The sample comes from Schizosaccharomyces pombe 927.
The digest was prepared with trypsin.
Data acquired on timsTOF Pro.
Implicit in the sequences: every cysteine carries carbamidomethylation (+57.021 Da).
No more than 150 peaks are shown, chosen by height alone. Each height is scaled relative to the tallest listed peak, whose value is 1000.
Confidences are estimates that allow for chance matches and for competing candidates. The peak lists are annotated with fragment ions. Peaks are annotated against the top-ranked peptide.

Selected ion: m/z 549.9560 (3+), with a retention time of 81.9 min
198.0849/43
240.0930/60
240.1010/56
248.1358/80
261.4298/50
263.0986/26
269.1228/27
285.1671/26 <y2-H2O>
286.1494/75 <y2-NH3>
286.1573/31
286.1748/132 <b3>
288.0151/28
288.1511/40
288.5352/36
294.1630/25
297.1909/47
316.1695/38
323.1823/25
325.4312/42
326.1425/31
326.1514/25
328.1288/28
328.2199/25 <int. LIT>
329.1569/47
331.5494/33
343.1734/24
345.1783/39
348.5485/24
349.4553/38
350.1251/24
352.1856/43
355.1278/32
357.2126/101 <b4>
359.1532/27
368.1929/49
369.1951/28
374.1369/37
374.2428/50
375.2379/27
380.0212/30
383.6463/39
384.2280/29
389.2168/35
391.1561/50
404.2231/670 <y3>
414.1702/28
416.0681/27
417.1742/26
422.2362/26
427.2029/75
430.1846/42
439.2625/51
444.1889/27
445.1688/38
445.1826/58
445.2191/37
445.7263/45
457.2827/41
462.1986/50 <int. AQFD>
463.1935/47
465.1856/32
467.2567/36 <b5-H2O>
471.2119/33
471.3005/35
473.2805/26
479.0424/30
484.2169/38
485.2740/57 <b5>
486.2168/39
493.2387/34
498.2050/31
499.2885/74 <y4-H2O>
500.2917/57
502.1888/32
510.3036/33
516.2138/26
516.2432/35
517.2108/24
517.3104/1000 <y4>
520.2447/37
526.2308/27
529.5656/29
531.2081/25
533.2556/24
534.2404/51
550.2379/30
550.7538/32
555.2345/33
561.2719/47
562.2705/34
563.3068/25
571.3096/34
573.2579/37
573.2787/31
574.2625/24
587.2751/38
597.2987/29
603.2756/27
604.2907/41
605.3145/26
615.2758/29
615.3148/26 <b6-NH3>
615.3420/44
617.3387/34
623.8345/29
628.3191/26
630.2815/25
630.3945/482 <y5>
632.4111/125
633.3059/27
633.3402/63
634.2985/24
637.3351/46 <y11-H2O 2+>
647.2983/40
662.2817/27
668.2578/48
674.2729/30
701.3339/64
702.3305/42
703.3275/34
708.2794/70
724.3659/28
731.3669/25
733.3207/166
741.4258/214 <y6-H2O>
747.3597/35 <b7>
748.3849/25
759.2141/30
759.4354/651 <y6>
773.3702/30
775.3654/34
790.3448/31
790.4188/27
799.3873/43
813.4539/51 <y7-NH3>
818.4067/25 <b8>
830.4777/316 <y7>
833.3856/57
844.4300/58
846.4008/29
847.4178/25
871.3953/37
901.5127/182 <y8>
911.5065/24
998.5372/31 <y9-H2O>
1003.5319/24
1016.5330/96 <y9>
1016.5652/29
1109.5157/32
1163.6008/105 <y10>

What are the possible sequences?
SVVAQFDAAELITQR
How sure: 0.90

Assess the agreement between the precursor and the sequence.
That is an error of -10.1 ppm, since the calculated m/z is 549.9615.

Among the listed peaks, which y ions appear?
y3, y4, y5, y6, y7, y8, y9 and y10.

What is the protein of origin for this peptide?
Prohibitin-1 (phb1, Q9P7H3), residues 128 to 142.

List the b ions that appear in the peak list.
b3, b4, b5, b7 and b8.